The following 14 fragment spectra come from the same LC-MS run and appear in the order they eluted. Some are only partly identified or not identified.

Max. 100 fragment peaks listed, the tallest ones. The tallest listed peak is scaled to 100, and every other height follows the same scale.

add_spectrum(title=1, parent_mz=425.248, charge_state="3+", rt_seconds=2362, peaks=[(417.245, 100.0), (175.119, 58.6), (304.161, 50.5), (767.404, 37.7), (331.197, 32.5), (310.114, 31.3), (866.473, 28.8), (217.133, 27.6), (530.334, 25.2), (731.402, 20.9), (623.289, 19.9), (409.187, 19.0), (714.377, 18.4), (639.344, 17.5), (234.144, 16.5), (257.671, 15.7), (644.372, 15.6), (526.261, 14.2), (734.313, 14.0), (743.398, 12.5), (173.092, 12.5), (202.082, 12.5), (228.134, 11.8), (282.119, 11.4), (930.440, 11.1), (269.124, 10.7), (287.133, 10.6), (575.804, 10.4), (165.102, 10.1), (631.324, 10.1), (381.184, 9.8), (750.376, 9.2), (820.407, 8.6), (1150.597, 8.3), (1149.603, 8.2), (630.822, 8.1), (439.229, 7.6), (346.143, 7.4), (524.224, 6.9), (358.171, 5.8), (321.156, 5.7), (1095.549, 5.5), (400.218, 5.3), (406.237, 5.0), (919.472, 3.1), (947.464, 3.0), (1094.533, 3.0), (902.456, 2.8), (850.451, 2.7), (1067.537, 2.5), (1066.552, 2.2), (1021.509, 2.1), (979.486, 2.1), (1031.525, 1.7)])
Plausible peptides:
1) LKNSVSNIIER with an M+1 precursor, confident
Intensity explained: 39%; Bond coverage: 6 of 10; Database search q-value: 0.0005; Precursor neutral mass: 1272.722 Da (M+1 peak)
Identified fragments:
  417.245 y3
  175.119 y1
  304.161 y2
  530.334 y4
  731.402 y6
  714.377 y6-NH3
  644.372 y5
  743.398 b7
  287.133 y2-NH3
  400.218 y3-NH3

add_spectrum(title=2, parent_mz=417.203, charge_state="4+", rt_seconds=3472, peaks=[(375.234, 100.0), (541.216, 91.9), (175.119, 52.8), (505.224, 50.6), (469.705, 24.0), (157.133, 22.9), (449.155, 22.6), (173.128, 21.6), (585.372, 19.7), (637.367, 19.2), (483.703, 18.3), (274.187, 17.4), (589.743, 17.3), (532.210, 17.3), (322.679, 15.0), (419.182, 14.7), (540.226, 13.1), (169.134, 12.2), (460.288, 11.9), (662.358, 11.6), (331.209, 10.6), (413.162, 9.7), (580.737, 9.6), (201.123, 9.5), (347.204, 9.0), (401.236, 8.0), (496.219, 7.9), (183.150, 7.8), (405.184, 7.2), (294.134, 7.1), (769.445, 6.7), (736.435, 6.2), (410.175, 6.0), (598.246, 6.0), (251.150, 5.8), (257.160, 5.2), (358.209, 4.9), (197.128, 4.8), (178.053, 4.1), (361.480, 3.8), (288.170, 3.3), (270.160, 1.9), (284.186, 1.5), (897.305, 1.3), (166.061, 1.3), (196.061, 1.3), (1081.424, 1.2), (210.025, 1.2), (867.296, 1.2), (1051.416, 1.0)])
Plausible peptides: unknown
Precursor neutral mass: 1664.783 Da

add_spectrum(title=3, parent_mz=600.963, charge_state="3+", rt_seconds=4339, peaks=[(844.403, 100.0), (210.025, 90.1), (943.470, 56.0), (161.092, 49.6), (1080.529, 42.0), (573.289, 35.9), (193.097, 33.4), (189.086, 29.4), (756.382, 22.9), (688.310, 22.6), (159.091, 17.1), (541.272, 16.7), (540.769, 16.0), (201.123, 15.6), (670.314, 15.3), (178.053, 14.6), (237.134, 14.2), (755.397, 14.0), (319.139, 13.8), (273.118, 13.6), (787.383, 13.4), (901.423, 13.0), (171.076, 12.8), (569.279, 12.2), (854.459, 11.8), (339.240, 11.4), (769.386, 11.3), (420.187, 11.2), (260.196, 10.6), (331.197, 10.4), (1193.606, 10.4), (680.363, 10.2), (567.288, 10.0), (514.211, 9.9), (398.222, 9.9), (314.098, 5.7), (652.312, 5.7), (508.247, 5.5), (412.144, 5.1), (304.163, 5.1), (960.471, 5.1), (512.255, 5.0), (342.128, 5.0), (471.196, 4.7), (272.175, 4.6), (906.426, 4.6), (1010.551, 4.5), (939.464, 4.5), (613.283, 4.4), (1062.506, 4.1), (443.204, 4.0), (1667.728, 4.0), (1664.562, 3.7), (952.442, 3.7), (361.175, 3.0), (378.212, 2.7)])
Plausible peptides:
1) TSTGNFLHVGVDSN[-17.0265]ELK, likely
Precursor neutral mass: 1799.867 Da
Identified fragments:
  844.403 y8
  943.470 y9
  161.092 a2
  1080.529 y10
  573.289 y5
  189.086 b2
  756.382 y14²⁺
  688.310 y6
  541.272 y10²⁺+i
  540.769 y10²⁺
  237.134 internal HV
  319.139 internal GNF
  273.118 internal TGN
  787.383 y7
  171.076 b2-H2O
  420.187 internal TGNF
  260.196 y2
  1193.606 y11
  314.098 internal SN[-17.0265]E
  939.464 b9-H2O

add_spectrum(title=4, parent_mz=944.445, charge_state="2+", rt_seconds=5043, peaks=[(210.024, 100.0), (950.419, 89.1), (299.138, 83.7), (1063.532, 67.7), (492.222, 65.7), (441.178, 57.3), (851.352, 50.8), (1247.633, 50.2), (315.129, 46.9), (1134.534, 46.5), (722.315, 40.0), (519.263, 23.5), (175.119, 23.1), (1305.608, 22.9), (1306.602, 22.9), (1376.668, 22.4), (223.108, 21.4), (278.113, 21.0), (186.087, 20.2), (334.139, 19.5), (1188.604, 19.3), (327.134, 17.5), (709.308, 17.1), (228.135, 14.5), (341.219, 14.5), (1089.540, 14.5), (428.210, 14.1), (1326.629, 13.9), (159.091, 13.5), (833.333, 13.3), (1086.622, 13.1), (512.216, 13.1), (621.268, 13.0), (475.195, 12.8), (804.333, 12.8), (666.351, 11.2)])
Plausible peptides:
1) YYNAELAIVETEC[+57.0215]NAK, confident
Intensity explained: 59%; Bond coverage: 10 of 15; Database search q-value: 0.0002; Precursor neutral mass: 1886.875 Da; Cleavage: one end was not made by the enzyme
Identified fragments:
  950.419 y8
  299.138 a2
  492.222 y4
  441.178 b3
  851.352 y7
  1247.633 y11
  315.129 internal NAE
  1134.534 y10
  722.315 y6
  1376.668 y12
  278.113 internal YN
  186.087 internal NA
  327.134 b2
  833.333 y7-H2O
  512.216 b4
  621.268 y5
  475.195 y4-NH3

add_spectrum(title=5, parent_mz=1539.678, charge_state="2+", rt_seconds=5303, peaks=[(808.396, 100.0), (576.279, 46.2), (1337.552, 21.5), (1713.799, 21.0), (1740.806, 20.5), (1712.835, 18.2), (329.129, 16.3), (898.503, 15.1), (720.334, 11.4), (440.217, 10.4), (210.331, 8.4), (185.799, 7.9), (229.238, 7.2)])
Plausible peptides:
1) YRYPLDSQATVEMWPTEC[+57.0215]EGSPAC[+57.0215]TK with an M+2 precursor, possible
Precursor neutral mass: 3077.341 Da (M+2 peak)
Identified fragments:
  808.396 b6
  576.279 y5
  1740.806 b14
  329.129 internal PAC[+57.0215]
  720.334 y7

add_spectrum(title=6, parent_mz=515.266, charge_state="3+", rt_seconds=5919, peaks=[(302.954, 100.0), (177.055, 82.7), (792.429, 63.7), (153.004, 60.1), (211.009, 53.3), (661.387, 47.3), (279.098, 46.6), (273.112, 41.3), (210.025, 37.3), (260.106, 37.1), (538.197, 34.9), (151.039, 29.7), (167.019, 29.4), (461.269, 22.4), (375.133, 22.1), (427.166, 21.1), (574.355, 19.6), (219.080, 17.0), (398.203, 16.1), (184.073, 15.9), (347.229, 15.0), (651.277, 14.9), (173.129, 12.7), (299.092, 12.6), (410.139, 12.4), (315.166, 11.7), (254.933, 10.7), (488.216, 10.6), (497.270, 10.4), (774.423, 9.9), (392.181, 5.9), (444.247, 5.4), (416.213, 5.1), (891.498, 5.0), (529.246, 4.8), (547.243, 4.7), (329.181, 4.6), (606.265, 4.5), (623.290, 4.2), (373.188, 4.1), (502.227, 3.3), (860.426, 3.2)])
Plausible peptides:
1) YDMQIVMSLNTVK with an M+2 precursor, confident
Intensity explained: 37%; Bond coverage: 9 of 12; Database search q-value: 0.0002; Precursor neutral mass: 1542.776 Da (M+2 peak)
Identified fragments:
  792.429 y7
  661.387 y6
  279.098 b2
  538.197 b4
  461.269 y4
  375.133 internal DMQ
  574.355 y5
  347.229 y3
  651.277 b5
  410.139 b3
  315.166 internal SLN
  488.216 internal DMQI
  774.423 y7-H2O
  444.247 y4-NH3
  416.213 internal SLNT
  891.498 y8
  329.181 internal LNT
  623.290 a5
  373.188 internal MQI

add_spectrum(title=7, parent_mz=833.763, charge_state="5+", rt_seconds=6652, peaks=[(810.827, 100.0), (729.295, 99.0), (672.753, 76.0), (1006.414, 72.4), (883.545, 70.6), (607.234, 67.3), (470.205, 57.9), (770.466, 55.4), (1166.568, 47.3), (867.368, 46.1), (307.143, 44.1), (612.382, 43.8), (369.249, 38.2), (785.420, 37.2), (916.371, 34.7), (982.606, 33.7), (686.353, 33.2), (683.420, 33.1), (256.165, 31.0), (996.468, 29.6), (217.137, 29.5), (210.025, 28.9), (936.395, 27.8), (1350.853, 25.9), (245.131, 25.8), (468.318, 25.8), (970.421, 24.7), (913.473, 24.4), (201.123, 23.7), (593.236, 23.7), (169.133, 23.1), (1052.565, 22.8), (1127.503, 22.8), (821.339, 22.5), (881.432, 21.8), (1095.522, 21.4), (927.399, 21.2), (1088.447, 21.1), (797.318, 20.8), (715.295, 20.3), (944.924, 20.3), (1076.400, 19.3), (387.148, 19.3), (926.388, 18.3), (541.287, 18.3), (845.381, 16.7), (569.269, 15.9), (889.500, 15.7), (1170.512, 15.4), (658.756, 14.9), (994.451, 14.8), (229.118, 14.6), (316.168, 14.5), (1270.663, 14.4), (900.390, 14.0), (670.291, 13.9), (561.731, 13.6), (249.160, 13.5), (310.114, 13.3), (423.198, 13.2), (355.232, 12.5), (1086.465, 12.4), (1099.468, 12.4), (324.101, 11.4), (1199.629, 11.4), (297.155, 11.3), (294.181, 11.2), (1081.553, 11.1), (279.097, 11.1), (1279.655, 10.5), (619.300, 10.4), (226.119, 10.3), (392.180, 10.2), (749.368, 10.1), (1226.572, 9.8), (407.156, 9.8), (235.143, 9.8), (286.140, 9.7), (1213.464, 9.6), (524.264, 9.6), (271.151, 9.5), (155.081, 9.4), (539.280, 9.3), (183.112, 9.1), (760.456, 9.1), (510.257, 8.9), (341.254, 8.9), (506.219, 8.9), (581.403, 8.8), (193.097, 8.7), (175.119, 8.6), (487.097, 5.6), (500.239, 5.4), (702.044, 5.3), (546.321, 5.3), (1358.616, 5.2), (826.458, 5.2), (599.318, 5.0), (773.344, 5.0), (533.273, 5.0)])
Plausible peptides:
1) RNPWSC[+57.0215]DC[+57.0215]HMLYLYDYVAEHGHMVEDLSNVYC[+57.0215]K with an M+3 precursor, confident
Intensity explained: 35%; Bond coverage: 16 of 32; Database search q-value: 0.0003; Precursor neutral mass: 4163.779 Da (M+3 peak)
Identified fragments:
  810.827 b12²⁺
  729.295 b11²⁺
  672.753 b10²⁺
  1006.414 b15²⁺
  607.234 b9²⁺
  470.205 y3
  867.368 b13²⁺
  307.143 y2
  916.371 b7
  936.395 y16-NH3²⁺
  1127.503 y9
  944.924 y16²⁺
  1076.400 b8
  569.269 y4
  994.451 y17²⁺
  900.390 y15-H2O²⁺
  392.180 internal LYD
  1226.572 y10
  1213.464 b9
  271.151 b2

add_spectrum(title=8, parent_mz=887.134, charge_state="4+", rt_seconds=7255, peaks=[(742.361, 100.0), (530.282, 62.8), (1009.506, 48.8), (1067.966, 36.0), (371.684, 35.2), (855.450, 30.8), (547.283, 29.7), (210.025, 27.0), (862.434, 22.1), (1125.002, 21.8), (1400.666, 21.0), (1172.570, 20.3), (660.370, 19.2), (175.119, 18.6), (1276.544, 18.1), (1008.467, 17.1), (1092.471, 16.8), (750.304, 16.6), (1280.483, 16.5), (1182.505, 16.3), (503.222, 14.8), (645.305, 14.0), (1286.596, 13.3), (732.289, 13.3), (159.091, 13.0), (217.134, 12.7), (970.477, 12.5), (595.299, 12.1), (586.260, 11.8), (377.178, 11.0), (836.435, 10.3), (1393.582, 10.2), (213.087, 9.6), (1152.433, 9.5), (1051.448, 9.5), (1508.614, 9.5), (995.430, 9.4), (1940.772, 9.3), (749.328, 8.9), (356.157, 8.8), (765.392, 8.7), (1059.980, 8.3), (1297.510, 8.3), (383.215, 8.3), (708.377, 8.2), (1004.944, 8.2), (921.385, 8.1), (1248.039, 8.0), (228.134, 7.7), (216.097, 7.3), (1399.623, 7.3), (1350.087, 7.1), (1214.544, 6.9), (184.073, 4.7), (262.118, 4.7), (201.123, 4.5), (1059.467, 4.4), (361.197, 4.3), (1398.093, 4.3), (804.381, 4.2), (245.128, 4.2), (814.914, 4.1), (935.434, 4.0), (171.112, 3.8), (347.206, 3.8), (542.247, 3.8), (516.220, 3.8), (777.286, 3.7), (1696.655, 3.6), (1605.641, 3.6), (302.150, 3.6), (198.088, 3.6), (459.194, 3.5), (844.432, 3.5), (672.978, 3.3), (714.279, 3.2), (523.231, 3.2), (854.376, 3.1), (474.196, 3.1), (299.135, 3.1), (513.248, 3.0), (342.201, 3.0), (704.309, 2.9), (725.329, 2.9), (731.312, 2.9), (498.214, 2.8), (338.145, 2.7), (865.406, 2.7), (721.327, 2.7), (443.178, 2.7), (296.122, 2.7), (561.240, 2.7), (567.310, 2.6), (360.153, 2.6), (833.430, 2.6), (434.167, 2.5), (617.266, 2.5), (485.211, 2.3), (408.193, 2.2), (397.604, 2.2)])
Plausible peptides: no reliable match
Precursor neutral mass: 3544.507 Da

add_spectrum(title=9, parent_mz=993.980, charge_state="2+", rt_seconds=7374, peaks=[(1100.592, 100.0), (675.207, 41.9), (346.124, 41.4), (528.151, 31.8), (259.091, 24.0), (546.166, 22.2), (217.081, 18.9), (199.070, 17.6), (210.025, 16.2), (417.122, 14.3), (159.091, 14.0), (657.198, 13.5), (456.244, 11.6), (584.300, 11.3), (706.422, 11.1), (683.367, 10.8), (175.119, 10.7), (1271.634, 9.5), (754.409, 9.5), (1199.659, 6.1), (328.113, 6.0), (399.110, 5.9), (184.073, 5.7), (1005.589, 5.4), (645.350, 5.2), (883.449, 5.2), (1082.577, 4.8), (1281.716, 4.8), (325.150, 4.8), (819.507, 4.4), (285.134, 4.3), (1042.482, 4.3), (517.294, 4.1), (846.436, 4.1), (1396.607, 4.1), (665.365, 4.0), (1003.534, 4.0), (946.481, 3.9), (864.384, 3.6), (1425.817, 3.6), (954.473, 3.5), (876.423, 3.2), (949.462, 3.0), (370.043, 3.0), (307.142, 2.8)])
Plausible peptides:
1) C[+39.9949]WSEELVPGSTIQVAEAK, possible
Precursor neutral mass: 1985.945 Da
Identified fragments:
  1100.592 y11
  675.207 b5
  346.124 internal SEE
  528.151 b4-H2O
  259.091 internal EE
  546.166 b4
  217.081 internal SE
  199.070 internal SE-H2O
  417.122 b3
  159.091 Imm-W
  657.198 b5-H2O
  456.244 internal PGSTI
  584.300 internal PGSTIQ
  1199.659 y12
  328.113 internal SEE-H2O
  399.110 b3-H2O
  645.350 y6
  1082.577 y11-H2O
  517.294 y5
  1003.534 y10

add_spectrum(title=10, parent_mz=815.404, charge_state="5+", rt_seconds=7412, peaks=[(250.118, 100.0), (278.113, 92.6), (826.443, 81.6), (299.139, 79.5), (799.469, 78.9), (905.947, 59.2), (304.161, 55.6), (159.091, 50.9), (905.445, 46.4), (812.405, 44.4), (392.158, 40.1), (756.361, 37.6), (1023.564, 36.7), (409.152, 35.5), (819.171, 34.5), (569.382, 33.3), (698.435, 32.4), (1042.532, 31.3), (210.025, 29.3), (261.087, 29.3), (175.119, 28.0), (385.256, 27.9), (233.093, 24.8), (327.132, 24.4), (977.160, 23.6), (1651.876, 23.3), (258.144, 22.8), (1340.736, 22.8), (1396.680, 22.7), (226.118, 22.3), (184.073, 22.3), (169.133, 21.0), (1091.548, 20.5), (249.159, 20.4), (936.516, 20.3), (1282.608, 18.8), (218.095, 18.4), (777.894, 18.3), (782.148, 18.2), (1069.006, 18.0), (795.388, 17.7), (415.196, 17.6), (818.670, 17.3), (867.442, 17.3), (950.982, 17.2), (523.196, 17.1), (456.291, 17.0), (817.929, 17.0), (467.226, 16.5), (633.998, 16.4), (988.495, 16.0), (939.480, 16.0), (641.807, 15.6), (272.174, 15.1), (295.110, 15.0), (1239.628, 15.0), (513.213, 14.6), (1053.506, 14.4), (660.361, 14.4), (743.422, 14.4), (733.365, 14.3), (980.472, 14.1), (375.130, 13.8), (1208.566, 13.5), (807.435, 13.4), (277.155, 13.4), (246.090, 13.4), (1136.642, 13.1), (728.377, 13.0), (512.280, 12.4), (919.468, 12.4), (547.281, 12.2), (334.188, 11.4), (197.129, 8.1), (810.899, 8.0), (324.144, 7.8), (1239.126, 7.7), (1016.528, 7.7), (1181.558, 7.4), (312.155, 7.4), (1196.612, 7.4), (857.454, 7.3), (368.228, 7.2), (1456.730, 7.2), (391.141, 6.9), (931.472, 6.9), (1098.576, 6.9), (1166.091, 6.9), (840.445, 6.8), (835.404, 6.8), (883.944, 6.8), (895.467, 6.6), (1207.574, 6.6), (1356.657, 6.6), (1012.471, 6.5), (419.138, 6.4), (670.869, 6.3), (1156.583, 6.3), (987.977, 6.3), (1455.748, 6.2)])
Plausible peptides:
1) NYNMYIFPVHWQFGQLDQHPVDGFLSHTELAPLR with an M+3 precursor, possible
2) NYNMYIFPVHWQFGQ[+0.9840]LDQHPVDGFLSHTELAPLR with an M+2 precursor, possible
3) NYNMYIFPVHWQFGQLDQ[+0.9840]HPVDGFLSHTELAPLR with an M+2 precursor, unlikely
Precursor neutral mass: 4071.984 Da (M+3 peak)
Identified fragments, taking the likeliest candidate:
  250.118 a2
  278.113 b2
  826.443 y15²⁺
  799.469 y7
  159.091 Imm-W
  392.158 b3
  1023.564 y9
  409.152 internal YNM
  569.382 y5
  261.087 b2-NH3
  175.119 y1
  385.256 y3
  1651.876 y15
  1340.736 y12
  936.516 y8
  795.388 internal PVHWQF
  523.196 b4
  456.291 y4
  817.929 y15-NH3²⁺
  1239.628 y22²⁺+i
  375.130 b3-NH3
  1136.642 y10
  728.377 y13²⁺
  512.280 y9²⁺
  334.188 internal PVH
  1239.126 y22²⁺
  1016.528 y18²⁺
  312.155 internal PVD
  368.228 y3-NH3
  670.869 y12²⁺
  1156.583 y21-H2O²⁺
  1455.748 y13

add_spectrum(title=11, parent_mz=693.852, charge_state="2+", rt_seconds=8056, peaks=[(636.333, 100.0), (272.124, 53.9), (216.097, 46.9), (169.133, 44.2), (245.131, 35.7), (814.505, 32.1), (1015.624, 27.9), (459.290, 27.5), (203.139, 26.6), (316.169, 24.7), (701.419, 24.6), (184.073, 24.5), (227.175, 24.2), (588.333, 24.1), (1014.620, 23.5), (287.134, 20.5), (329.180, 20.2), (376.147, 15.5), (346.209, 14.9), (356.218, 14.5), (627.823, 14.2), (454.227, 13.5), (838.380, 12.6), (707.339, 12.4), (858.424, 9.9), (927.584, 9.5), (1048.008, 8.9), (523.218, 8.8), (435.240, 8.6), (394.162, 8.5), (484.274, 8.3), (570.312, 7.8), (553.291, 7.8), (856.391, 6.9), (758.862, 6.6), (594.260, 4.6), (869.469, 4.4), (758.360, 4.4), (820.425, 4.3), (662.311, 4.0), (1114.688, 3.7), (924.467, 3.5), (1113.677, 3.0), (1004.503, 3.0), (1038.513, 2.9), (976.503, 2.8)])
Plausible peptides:
1) LMAFYETISQAI, probable
Intensity explained: 14%; Bond coverage: 5 of 11; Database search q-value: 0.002; Precursor neutral mass: 1385.689 Da; Cleavage: one end was not made by the enzyme
Identified fragments:
  245.131 b2
  203.139 y2
  316.169 b3
  838.380 b7-H2O
  856.391 b7
  924.467 y8

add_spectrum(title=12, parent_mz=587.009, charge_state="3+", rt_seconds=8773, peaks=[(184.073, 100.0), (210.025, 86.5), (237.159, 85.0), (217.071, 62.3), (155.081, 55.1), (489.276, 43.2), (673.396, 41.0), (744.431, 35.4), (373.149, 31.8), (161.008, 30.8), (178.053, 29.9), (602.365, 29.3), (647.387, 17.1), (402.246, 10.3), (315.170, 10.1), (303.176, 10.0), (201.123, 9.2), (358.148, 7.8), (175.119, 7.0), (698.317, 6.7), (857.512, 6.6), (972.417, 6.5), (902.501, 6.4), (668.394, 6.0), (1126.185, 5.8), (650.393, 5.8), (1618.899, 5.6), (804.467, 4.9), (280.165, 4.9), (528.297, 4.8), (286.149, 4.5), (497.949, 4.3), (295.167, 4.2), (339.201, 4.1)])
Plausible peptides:
1) FSPLSVSLALAALSVGAR, probable
Intensity explained: 25%; Bond coverage: 8 of 17; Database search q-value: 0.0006; Precursor neutral mass: 1758.005 Da; Cleavage: one end was not made by the enzyme
Identified fragments:
  489.276 y5
  673.396 y7
  744.431 y8
  602.365 y6
  402.246 y4
  303.176 y3
  175.119 y1
  857.512 y9
  902.501 b9
  286.149 y3-NH3

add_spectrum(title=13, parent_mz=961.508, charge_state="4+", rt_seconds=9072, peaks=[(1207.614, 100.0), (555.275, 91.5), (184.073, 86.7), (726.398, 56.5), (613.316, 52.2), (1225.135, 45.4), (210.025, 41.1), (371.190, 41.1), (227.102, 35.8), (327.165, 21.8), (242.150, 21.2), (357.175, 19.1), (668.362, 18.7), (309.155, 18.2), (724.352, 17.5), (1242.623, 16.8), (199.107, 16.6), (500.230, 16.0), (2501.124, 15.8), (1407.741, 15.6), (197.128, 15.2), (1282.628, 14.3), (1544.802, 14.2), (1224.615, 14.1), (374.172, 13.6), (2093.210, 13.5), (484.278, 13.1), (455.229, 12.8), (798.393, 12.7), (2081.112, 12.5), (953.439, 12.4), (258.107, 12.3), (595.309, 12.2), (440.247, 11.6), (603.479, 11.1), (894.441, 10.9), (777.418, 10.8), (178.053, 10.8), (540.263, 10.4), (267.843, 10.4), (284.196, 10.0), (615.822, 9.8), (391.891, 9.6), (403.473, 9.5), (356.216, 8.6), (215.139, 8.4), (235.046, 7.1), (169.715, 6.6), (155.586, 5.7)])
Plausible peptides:
1) IQEIEIPTQLDIPEFTILGFHTVPATTISFDDIK with an M+1 precursor, probable
Intensity explained: 56%; Bond coverage: 10 of 33; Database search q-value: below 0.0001; Precursor neutral mass: 3842.003 Da (M+1 peak)
Identified fragments:
  1207.614 y11
  555.275 internal PTQLD
  726.398 b6
  613.316 b5
  1225.135 y22²⁺
  371.190 b3
  327.165 internal PTQ
  242.150 b2
  357.175 internal QLD
  668.362 internal PTQLDI
  309.155 internal PTQ-H2O
  724.352 y6
  1407.741 y13
  1544.802 y14
  374.172 internal PEF
  484.278 b4
  595.309 b5-H2O
  440.247 internal IPTQ
  284.196 internal ILG
  356.216 internal IEI

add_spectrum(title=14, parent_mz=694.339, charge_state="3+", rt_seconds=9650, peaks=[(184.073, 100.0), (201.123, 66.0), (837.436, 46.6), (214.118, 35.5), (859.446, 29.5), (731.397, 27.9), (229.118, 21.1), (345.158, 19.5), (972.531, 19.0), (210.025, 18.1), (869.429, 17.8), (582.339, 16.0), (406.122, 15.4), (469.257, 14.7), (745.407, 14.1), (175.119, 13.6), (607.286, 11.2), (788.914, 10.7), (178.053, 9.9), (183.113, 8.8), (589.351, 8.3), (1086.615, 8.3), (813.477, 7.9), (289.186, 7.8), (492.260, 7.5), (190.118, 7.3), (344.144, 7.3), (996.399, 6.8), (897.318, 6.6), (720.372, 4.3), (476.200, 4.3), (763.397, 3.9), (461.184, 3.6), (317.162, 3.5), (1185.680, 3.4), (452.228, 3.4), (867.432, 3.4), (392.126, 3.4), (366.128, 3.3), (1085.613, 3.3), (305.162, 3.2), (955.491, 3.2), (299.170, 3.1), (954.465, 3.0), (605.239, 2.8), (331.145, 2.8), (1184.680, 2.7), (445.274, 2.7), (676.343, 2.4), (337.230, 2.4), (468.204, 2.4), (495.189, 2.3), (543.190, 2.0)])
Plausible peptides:
1) DLDPDTAM[+15.9949]VLINYIFFR + a sodium ion in place of a proton (+21.982 Da) (site open), probable
Precursor neutral mass: 2079.995 Da
Identified fragments:
  201.123 a2
  837.436 y14-CH4SO²⁺
  859.446 y6
  229.118 b2
  972.531 y7
  869.429 y14²⁺
  582.339 y4
  469.257 y3
  745.407 y5
  175.119 y1
  344.144 b3
  996.399 b9
  897.318 b8
  1185.680 y9+i
  452.228 y3-NH3
  1085.613 y8
  305.162 y2-NH3
  955.491 y7-NH3
  1184.680 y9

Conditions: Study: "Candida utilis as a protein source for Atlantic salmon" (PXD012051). The sample comes from Salmo salar. Sample details: material: blood plasma. Protein digestion was performed with trypsin. Acquired on Q Exactive.